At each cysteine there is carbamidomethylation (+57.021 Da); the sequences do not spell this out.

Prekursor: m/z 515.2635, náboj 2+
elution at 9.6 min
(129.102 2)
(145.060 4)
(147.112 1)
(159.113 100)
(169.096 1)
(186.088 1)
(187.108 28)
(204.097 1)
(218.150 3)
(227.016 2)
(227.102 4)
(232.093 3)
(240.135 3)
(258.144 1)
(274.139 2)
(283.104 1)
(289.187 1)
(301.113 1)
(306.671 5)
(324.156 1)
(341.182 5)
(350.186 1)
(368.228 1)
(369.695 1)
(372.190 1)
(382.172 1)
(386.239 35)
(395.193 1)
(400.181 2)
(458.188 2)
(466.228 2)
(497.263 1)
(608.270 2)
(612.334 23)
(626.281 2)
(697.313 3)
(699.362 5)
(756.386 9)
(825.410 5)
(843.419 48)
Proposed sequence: SVSGSPEPAAK
Chance of being right: 99%
Not ruled out: none close
Modified residues: none
Chemical formula: C43H72N12O17
Calculated mass: 1028.5138 Da
Bond coverage: 9 of 10
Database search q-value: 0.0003
Taxon: Homo sapiens
Observed mass: 1028.512 Da
Stretches of unproven order: S1-V2
Peak labels: 129.102 -> y(1)-H2O; 145.060 -> internal-SG; 147.112 -> y(1); 159.113 -> a(2); 169.096 -> b(2)-H2O; 187.108 -> b(2); 218.150 -> y(2); 227.102 -> internal-PE; 232.093 -> internal-SGS; 240.135 -> internal-PAA; 258.144 -> y(5)^2; 274.139 -> b(3); 289.187 -> y(3); 306.671 -> y(6)^2; 324.156 -> internal-PEP; 341.182 -> y(7)-H2O^2; 350.186 -> y(7)^2; 368.228 -> y(4)-H2O; 369.695 -> y(8)-H2O^2; 386.239 -> y(4); 395.193 -> internal-PEPA; 400.181 -> b(5)-H2O; 466.228 -> internal-PEPAA; 612.334 -> y(6); 626.281 -> b(7)-H2O; 699.362 -> y(7); 756.386 -> y(8); 825.410 -> y(9)-H2O; 843.419 -> y(9)

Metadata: The sample comes from Homo sapiens. Conditions of this sample: treatment: bait: KAT6A-P300 fusion. Digestion protease: trypsin. The fragmentation method was HCD, and the measurements were made on Orbitrap Exploris 480.